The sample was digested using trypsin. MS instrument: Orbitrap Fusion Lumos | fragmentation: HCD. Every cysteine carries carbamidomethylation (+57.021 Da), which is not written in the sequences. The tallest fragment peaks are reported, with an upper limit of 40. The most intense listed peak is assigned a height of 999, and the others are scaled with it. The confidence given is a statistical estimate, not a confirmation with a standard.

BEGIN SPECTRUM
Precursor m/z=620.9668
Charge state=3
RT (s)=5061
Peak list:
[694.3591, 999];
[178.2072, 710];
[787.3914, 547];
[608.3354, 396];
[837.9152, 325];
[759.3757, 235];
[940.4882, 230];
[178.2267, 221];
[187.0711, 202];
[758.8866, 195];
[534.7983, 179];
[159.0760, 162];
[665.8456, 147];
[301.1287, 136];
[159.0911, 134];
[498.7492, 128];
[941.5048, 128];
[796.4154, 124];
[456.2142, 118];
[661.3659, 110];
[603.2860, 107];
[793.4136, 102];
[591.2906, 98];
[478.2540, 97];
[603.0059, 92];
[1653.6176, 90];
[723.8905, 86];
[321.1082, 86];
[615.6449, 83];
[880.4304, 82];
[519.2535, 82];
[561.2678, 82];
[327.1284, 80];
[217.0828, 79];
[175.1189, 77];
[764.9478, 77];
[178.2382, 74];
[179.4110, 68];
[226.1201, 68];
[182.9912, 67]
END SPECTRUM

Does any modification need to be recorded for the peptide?
No, none to report.

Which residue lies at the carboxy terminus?
R, arginine.

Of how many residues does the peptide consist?
Length: 19 residues.

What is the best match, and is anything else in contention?
- ADTGEGDFLAEGGGVRGPR (prob. 99%)

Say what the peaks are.
175.1189 [y1+], 478.2540 [y10++], 534.7983 [y11++], 608.3354 [y12++], 665.8456 [y13++], 694.3591 [y14++], 758.8866 [y15++], 787.3914 [y16++], 837.9152 [y17++], 187.0711 [b2+], 327.1284 [b4-H2O+], 159.0760 [a2+], 217.0828 [DT internal]

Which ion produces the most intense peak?
At m/z 694.3591: y14++, corresponding to the last 14 residues (GDFLAEGGGVRGPR), charge 2+.

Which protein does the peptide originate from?
Fibrinogen alpha chain (FGA, F6UZ60), residues 47 to 65.

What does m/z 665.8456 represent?
Ion: y13++. m/z: 665.8456. Corresponds to the last 13 residues (DFLAEGGGVRGPR), charge 2+.

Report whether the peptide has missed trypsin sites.
Yes, 1; the enzyme did not cut after R16.